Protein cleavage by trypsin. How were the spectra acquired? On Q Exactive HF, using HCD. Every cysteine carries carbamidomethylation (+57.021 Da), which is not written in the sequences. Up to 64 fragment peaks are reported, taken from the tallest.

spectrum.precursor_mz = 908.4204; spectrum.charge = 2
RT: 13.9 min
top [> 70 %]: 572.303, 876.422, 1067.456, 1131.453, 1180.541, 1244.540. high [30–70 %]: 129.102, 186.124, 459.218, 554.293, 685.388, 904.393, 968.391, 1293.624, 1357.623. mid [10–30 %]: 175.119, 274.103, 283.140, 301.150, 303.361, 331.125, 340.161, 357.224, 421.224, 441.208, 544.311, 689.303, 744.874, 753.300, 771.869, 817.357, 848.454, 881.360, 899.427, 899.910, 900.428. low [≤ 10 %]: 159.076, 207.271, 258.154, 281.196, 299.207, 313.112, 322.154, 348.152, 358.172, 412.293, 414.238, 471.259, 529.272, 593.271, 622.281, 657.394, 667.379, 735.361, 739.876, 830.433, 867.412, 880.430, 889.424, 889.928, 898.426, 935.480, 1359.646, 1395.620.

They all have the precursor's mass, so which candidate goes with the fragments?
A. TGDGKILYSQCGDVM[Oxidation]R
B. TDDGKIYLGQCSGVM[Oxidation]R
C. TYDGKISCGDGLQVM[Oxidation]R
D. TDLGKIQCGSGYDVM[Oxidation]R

Best fit: A
The matched b and y ions number 20 for A, 4 for B, 4 for C and 4 for D.

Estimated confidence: 0.99
Fragment annotation:
| m/z | ion |
|---|---|
| 159.08 | b2 |
| 175.12 | y1 |
| 186.12 | GK internal |
| 258.15 | y2-CH4SO |
| 274.10 | b3 |
| 299.21 | GKI internal |
| 301.15 | DGK internal |
| 313.11 | b4-H2O |
| 322.15 | y2 |
| 331.13 | b4 |
| 357.22 | y3-CH4SO |
| 358.17 | GDGK internal |
| 412.29 | GKIL internal |
| 421.22 | y3 |
| 441.21 | b5-H2O |
| 459.22 | b5 |
| 529.27 | y5-CH4SO |
| 544.31 | a6 |
| 554.29 | b6-H2O |
| 572.30 | b6 |
| 593.27 | y5 |
| 657.39 | a7 |
| 667.38 | b7-H2O |
| 685.39 | b7 |
| 689.30 | b13-H2O²⁺ |
| 739.88 | y13-CH4SO²⁺ |
| 753.30 | y6 |
| 771.87 | y13²⁺ |
| 817.36 | y7-CH4SO |
| 830.43 | b8-H2O |
| 848.45 | b8 |
| 876.42 | p-CH4SO²⁺ |
| 881.36 | y7 |
| 899.91 | p-NH3²⁺ |
| 904.39 | y8-CH4SO |
| 935.48 | b9 |
| 968.39 | y8 |
| 1067.46 | y9-CH4SO |
| 1131.45 | y9 |
| 1180.54 | y10-CH4SO |
| 1244.54 | y10 |
| 1293.62 | y11-CH4SO |
| 1357.62 | y11 |
| 1395.62 | b13 |